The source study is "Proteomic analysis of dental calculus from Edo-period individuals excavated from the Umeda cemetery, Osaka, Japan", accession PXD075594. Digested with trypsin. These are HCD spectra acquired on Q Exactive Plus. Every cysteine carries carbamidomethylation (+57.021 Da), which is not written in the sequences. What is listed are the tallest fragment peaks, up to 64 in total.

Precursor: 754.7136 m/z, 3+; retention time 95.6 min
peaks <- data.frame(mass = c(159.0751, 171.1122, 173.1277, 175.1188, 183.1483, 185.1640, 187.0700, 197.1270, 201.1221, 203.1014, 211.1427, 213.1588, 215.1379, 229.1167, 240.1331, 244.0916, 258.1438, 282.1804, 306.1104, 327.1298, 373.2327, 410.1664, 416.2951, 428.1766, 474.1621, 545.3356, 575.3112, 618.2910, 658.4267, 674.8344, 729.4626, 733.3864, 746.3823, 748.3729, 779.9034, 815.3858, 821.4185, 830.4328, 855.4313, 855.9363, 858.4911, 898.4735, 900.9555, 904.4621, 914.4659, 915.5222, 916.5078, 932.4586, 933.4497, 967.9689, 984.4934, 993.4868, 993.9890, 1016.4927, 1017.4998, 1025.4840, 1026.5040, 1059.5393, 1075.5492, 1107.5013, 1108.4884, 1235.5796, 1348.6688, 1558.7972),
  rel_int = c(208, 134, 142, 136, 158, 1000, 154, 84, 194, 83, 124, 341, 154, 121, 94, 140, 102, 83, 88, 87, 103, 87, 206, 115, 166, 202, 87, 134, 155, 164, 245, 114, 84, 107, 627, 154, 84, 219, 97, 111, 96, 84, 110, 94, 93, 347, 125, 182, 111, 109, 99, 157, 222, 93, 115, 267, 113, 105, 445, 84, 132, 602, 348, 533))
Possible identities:
  VLDAGM(+15.99)TPILCCGEALEIRK [0.99]
Modifications: oxidation on M6; Formula: C95H164N26O31S3; Precursor error: -1.2 ppm; Explained intensity: 70%; Backbone bonds with an ion: 14 of 19; Neutral mass: 2261.119 Da; Residues whose order the peaks leave open: V1-L2, G5-M6, P8-I9, I18-K20
Peaks accounted for: y3 at 416.2951, y4 at 545.3356, y5 at 658.4267, y6 at 729.4626, y7 at 858.4911, y8 at 915.5222, y9 at 1075.5492, y10 at 1235.5796, y10²⁺ at 618.2910, y11 at 1348.6688, y11²⁺ at 674.8344, y13 at 1558.7972, y13²⁺ at 779.9034, y14²⁺ at 830.4328, y16²⁺ at 932.4586, y17²⁺ at 967.9689, y18²⁺ at 1025.4840, b2 at 213.1588, b9 at 914.4659, y14-H2O²⁺ at 821.4185, y18-CH4SO²⁺ at 993.4868, y18-H2O²⁺ at 1016.4927, a2 at 185.1640, int(DA-CO) at 159.0751, int(PI-CO) at 183.1483, int(DA) at 187.0700, int(LD-CO) at 201.1221, int(PI) at 211.1427, int(LD) at 229.1167, int(DAG) at 244.0916, int(GM(+15.99)T) at 306.1104, y18-CH4SO²⁺ 13C at 993.9890